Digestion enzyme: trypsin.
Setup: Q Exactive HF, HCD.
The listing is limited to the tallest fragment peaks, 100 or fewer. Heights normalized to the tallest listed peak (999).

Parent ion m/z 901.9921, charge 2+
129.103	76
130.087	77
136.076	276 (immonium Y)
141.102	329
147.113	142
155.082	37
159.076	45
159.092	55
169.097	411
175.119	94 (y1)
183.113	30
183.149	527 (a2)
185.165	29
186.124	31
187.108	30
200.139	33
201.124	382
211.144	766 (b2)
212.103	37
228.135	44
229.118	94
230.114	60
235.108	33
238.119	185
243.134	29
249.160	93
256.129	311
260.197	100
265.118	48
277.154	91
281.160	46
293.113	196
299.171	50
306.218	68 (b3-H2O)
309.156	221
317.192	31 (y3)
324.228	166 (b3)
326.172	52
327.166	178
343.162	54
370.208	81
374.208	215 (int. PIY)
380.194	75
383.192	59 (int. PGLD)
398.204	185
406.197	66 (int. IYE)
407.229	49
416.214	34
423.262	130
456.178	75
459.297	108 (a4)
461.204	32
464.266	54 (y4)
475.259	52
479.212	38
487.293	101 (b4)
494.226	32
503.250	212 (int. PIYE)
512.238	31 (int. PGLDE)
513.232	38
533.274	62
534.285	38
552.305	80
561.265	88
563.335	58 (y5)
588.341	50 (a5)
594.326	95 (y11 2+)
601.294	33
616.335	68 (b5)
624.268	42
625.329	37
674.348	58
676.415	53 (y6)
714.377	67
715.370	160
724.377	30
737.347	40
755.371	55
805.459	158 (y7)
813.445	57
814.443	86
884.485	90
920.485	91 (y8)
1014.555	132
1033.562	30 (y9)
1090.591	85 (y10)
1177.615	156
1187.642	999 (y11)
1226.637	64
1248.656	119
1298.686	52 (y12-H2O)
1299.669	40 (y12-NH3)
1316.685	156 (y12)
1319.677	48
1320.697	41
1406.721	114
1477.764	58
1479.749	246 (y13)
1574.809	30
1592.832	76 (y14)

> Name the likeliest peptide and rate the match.
LPIYEPGLDEIVFAAR
Reliability: 99%
Other contenders: none
Further peaks fit a co-eluting peptide: DIPASAAYLSVYEYLK [z=2] - y1 147.113, b2 229.118, y2 260.197, b3 326.172, y3 423.262, y4 552.305, y5 715.370, y8 1014.555, y9 1177.615, y10 1248.656, y12 1406.721, y13 1477.764, y14 1574.809